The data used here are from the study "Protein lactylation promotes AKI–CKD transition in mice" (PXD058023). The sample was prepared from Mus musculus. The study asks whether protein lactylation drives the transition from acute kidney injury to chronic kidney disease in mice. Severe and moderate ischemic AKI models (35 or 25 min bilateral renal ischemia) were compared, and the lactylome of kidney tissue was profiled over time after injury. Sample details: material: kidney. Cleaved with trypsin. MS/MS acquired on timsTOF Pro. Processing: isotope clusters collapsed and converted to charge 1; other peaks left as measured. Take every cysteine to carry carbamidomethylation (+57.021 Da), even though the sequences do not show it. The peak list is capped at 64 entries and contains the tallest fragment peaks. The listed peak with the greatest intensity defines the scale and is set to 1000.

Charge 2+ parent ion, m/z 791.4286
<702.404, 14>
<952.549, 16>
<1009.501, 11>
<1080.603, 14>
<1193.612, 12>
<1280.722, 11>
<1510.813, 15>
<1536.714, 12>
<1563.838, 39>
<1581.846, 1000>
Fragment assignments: prec+ = 1581.846, y8+ = 952.549, y12+ = 1510.813, y6+ = 702.404, y9+ = 1080.603, b10+ = 1193.612, b8+ = 1009.501, y10+ = 1280.722
Candidate: ATEK(lac)QHIELALEK [0.40]; else another sequence or form [0.60]
Neutral mass: 1580.843 Da